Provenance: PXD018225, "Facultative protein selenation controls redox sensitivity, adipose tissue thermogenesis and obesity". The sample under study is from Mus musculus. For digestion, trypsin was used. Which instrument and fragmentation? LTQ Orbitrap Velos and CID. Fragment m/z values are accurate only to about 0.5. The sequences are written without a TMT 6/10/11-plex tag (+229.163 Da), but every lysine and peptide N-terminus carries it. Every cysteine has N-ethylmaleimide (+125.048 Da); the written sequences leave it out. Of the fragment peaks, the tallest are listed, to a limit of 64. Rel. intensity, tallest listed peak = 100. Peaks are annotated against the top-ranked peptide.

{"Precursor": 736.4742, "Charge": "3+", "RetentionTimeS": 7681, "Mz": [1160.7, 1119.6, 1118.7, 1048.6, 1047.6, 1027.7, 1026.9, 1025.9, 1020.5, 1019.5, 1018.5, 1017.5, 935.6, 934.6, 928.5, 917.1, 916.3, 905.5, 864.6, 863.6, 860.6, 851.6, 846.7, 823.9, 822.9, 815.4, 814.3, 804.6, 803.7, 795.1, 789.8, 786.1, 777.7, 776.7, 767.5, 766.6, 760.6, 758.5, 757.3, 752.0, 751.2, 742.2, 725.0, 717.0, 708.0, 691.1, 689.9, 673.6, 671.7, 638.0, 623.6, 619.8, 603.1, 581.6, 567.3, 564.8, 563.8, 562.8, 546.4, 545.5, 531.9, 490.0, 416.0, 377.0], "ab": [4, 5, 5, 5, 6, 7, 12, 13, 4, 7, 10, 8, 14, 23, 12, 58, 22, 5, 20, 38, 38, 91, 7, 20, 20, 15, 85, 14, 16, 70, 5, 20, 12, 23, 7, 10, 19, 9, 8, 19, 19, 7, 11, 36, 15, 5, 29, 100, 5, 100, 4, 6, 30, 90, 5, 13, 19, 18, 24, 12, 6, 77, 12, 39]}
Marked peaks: 545.5 b5^2; 671.7 y4-H2O; 751.2 b10-H2O^2; 758.5 y5-H2O; 776.7 y5; 777.7 y5 M+1; 803.7 b11^2; 846.7 y6-NH3; 863.6 y6; 864.6 y6 M+1; 934.6 y7; 935.6 y7 M+1; 1047.6 y8; 1118.7 y9; 1160.7 b6
Top candidate: LKEFLALASSSLLK
Match confidence: near certain, 99%
PTMs: only the fixed ones | Calculated monoisotopic mass: 2206.3909 Da | Cleavages seen: 6 of 13 | From protein: Nck-associated protein 1 (Nckap1, P28660) | Protein positions: 1055-1068 | Protein's organism: Mus musculus | Neutral mass: 2206.401 Da